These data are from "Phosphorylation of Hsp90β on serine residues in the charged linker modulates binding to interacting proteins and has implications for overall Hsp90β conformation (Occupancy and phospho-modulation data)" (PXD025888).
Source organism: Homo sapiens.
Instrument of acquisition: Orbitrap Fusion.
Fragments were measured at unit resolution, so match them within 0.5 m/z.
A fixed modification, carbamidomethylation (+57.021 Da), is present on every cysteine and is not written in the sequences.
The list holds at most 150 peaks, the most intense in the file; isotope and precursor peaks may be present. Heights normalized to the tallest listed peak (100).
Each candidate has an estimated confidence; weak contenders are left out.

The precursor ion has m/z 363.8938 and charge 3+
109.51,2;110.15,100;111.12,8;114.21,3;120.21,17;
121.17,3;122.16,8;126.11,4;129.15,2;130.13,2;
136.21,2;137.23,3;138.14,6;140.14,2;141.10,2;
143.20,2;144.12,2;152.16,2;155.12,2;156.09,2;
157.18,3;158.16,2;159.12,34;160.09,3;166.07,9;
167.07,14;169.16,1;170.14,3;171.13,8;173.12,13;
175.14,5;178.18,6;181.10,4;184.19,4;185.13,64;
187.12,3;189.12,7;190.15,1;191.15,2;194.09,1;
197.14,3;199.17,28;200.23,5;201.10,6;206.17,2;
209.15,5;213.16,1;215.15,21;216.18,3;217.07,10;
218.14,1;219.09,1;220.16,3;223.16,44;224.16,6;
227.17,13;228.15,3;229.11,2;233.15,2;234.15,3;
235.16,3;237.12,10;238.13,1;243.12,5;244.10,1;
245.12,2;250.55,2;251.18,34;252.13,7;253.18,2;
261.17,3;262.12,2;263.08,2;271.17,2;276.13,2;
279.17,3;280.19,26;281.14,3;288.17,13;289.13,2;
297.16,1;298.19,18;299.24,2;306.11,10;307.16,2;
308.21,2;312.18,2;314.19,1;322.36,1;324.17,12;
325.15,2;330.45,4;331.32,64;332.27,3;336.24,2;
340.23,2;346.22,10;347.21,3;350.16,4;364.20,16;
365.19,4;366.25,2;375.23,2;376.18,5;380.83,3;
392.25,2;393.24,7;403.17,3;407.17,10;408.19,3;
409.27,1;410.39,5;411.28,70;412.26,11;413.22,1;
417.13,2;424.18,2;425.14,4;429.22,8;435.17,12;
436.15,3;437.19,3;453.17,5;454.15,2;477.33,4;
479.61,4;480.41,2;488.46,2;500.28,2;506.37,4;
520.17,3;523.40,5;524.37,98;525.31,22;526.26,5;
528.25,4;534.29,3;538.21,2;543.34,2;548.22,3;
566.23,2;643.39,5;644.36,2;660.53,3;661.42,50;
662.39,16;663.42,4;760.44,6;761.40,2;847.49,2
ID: LESVHIILR[Label:13C(6)15N(4)]
How sure: very strong, 99%
Mods: a heavy SILAC label on R9
Molecular formula: C43[13C]6H86N10[15N]4O13
Calculated mass: 1088.6581 Da
Mass error: +1.3 ppm
Intensity explained: 49%
Cleavages seen: 7 of 8
Protein's organism: Homo sapiens
Measured neutral mass: 1088.660 Da
Fragment assignments: immonium H 110.15 | b2++ 122.16 | y1-H2O 167.07 | y1 185.13 | a2 or b4++ 215.15 | b2 243.12 | y2-H2O 280.19 | y2 298.19 | b3-H2O 312.18 | y5++ 331.32 | y3 411.28 | y3 iso1 412.26 | b4 429.22 | y4 524.37 | y4 iso1 525.31 | b5 566.23 | y5 661.42 | y5 iso1 662.39 | y6 760.44 | y6 iso1 761.40 | y7 847.49